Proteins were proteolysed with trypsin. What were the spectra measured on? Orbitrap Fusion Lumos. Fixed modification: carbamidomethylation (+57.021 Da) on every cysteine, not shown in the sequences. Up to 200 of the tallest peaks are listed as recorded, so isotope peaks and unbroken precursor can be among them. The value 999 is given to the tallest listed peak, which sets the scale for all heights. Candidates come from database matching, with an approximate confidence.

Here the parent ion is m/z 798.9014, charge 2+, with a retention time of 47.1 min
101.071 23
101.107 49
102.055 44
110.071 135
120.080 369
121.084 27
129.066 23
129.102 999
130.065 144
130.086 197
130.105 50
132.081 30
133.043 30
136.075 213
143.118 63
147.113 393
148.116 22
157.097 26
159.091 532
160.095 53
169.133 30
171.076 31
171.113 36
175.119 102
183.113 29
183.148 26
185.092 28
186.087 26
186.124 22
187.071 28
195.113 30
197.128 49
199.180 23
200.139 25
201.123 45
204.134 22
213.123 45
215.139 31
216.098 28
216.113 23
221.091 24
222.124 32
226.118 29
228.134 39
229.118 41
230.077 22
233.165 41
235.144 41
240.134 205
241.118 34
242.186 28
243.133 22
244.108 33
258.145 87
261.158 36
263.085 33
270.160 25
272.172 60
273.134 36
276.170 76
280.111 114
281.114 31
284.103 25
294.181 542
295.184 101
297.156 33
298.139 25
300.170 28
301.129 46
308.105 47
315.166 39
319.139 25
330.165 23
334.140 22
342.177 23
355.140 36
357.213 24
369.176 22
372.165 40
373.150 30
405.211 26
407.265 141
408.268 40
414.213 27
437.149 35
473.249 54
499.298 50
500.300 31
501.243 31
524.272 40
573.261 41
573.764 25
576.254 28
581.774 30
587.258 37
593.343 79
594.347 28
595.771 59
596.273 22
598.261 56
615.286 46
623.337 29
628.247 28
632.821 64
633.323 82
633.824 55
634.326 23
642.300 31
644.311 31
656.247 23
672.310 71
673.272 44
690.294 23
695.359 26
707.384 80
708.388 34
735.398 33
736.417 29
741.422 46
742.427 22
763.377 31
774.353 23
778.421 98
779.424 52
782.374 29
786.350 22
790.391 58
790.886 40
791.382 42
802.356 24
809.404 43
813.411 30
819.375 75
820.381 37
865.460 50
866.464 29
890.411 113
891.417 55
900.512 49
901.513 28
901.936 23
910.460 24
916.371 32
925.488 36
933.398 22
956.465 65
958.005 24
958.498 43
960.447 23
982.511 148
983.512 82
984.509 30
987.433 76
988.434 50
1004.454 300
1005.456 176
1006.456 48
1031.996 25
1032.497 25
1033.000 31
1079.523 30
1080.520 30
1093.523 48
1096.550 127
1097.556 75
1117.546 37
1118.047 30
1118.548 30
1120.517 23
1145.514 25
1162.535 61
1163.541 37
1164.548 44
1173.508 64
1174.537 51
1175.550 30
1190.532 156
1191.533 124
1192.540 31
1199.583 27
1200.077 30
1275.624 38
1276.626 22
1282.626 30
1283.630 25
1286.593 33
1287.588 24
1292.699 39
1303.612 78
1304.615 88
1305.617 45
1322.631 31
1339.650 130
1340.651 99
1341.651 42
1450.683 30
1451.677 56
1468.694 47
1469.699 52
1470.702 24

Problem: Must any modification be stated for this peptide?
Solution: Modifications to report: none.

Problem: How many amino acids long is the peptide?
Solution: 13 residues in total.

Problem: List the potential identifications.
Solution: KEGWNGFANWLFK
Confidence: 99%

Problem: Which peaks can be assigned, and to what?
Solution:
101.107 a1
102.055 imm E
120.080 imm F
121.084 imm F+i
129.102 y1-H2O
130.086 y1-NH3
130.105 y1-H2O+i
147.113 y1
148.116 y1+i
159.091 imm W
160.095 imm W+i
186.087 int AN
187.071 int EG
216.113 int GW-CO
233.165 int LF-CO
240.134 b2-H2O
241.118 b2-NH3
244.108 int GW
258.145 b2
261.158 int LF
272.172 int WL-CO
273.134 int WN-CO
276.170 y2-H2O
294.181 y2
295.184 y2+i
297.156 b3-H2O
298.139 b3-NH3
300.170 int WL
301.129 int WN
315.166 b3
319.139 int NGF
355.140 int EGW-H2O
372.165 int ANW
373.150 int EGW
407.265 y3
408.268 y3+i
414.213 int NWL
473.249 a4
501.243 b4
587.258 b10-NH3²⁺
593.343 y4
594.347 y4+i
595.771 b10²⁺
596.273 b10²⁺+i
598.261 b5-NH3
615.286 b5
644.311 a6
672.310 b6
707.384 y5
708.388 y5+i
778.421 y6
779.424 y6+i
790.391 p-NH3²⁺
790.886 p-NH3²⁺+i
791.382 a7
802.356 b7-NH3
819.375 b7
820.381 b7+i
890.411 b8
891.417 b8+i
925.488 y7
982.511 y8
983.512 y8+i
984.509 y8+2i
987.433 b9-NH3
988.434 b9-NH3+i
1004.454 b9
1005.456 b9+i
1006.456 b9+2i
1079.523 y9-NH3
1080.520 y9-NH3+i
1096.550 y9
1097.556 y9+i
1162.535 a10
1163.541 a10+i
1164.548 a10+2i
1173.508 b10-NH3
1190.532 b10
1191.533 b10+i
1192.540 b10+2i
1275.624 a11
1276.626 a11+i
1282.626 y10
1283.630 y10+i
1286.593 b11-NH3
1287.588 b11-NH3+i
1303.612 b11
1304.615 b11+i
1305.617 b11+2i
1322.631 y11-NH3
1339.650 y11
1340.651 y11+i
1341.651 y11+2i
1450.683 b12
1451.677 y12-NH3
1468.694 y12
1469.699 y12+i
1470.702 y12+2i
Probable co-eluting peptide: GIKLDNEM(ox)SVADLKELVTEFK (3+, m/z 799.09): b2 171.113, y4 524.272, y5 623.337, y6 736.417, y7 865.460, y11 1292.699